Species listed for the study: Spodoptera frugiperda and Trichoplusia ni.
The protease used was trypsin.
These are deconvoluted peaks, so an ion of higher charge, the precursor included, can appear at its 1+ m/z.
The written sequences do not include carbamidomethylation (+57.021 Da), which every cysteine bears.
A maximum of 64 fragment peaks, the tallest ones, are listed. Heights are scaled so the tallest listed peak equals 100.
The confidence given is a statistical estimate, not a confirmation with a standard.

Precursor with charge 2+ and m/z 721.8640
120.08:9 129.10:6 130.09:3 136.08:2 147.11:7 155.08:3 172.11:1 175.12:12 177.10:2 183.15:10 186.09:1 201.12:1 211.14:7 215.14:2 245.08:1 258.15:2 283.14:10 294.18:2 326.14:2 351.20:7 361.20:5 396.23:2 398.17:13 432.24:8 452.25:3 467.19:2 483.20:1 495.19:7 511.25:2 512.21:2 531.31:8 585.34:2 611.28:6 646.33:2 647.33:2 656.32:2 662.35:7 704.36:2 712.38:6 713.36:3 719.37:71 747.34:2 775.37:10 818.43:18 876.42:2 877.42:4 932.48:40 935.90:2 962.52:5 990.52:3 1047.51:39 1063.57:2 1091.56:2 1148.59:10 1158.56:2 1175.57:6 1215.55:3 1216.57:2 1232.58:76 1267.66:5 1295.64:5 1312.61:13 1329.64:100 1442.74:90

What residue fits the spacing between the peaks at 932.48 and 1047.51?
Between the peaks lies a gap of 115.03, matching asparagine (N) with deamidation, for which the residue mass is 115.03.

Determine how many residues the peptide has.
Peptide length = 13 residues.

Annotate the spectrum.
175.12 -> y1 +R; 361.20 -> y2 +W; 432.24 -> y3 +A; 531.31 -> y4 +V; 662.35 -> y5 +M; 719.37 -> y6 +G; 818.43 -> y7 +V; 932.48 -> y8 +N; 1047.51 -> y9 +N[Deamidated]; 1175.57 -> y10 +Q; 1232.58 -> y11 +G; 1329.64 -> y12 +P; 211.14 -> b2 +LP; 396.23 -> b4 +GQ; 511.25 -> b5 +N[Deamidated]; 1215.55 -> y11-NH3; 1312.61 -> y12-NH3; 183.15 -> a2; 713.36 -> p-NH3++; 155.08 -> int(PG); 186.09 -> int(GQ); 283.14 -> int(PGQ); 398.17 -> int(PGQN[Deamidated]); 512.21 -> int(PGQN[Deamidated]N); 611.28 -> int(PGQN[Deamidated]NV)

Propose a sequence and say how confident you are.
LPGQN[Deamidated]NVGMVAWR [99%]

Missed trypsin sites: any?
No missed cleavages.

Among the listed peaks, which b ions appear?
b2, b4 and b5.